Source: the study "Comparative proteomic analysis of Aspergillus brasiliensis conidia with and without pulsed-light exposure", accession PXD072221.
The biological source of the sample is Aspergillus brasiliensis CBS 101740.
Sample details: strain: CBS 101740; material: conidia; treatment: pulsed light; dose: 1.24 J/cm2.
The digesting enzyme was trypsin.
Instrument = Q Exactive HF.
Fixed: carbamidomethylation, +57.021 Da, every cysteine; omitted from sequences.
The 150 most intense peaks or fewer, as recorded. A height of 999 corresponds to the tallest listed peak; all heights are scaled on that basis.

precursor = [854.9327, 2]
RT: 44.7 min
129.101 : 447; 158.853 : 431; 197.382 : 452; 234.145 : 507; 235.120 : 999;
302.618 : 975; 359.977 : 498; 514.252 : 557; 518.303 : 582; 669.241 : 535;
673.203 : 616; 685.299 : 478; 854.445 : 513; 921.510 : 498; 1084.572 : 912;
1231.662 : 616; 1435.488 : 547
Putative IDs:
  ENPHFYVSTTLSVSK (prob. 90%)
Formula: C77H117N19O25
Precursor error: +2.4 ppm
Intensity explained: 29%
Backbone bonds with an ion: 4 of 14
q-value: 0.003
Source protein: Acetyltransferase component of pyruvate dehydrogenase complex (ASPBRDRAFT_42030, A0A1L9UKU3)
Neutral mass: 1707.851 Da
Matched peaks:
- y2, 234.145
- y9, 921.510
- y10, 1084.572
- y11, 1231.662
- y1-H2O, 129.101